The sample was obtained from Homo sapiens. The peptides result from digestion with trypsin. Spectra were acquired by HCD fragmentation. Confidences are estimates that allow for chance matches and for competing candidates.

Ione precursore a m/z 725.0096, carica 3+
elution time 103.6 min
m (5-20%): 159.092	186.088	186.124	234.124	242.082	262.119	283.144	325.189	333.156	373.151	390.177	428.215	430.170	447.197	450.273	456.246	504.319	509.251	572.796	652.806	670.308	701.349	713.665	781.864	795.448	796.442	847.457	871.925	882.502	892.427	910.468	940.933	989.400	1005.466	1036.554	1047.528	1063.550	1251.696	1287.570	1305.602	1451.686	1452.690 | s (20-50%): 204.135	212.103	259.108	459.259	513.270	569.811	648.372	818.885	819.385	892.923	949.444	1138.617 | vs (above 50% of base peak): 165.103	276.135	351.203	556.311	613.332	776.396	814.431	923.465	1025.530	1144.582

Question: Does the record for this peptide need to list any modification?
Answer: Yes. Present: carbamidomethylation on C8.

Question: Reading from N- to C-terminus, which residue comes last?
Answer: Lysine [K].

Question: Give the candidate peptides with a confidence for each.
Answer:
#1 FQNFGQFC[Carbamidomethyl]PHDFPTVFGK (good, 90%)

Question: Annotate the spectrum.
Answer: 276.135 b2, 351.203 y3, 1144.582 y10, 819.385 y14++ iso1, 259.108 b2-NH3, 204.135 y2, 949.444 y16++, 648.372 y6, 818.885 y14++, 892.923 y15++ iso1, 390.177 b3, 795.448 y7, 892.427 y15++, 910.468 y8, 333.156 int(FGQ), 1047.528 y9, 781.864 y13-NH3++, 1452.690 y12 iso1, 572.796 y10++, 373.151 b3-NH3, 447.197 int(QNFG), 940.933 y16-NH3++, 450.273 y4, 1451.686 y12, 652.806 y11++, 186.124 y2-H2O

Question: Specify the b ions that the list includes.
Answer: b2 and b3.